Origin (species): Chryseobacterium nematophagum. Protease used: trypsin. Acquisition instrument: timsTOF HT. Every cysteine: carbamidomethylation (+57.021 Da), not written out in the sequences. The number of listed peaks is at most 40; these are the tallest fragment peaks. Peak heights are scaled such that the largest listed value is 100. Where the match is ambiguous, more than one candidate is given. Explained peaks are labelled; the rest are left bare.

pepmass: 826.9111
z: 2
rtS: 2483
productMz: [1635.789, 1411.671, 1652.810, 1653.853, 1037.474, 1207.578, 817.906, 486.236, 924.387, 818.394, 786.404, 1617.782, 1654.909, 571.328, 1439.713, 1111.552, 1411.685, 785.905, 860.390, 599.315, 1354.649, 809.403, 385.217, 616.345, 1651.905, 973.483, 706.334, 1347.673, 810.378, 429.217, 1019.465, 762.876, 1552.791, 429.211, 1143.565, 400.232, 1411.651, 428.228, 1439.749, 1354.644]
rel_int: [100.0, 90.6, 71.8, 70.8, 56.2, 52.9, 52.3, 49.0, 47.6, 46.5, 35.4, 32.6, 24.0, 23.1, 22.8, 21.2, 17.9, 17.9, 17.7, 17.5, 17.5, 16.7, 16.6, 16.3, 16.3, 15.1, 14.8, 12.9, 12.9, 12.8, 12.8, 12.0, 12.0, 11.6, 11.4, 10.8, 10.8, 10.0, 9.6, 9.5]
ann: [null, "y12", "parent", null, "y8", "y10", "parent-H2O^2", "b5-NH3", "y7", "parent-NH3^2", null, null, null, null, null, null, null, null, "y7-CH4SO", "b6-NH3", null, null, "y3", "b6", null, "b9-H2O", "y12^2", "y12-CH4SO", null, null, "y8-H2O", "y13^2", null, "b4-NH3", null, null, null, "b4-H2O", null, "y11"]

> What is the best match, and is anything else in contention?
QLGFGILDM(+15.99)NYHTK
Conf.: firm, 99%
Could also be: none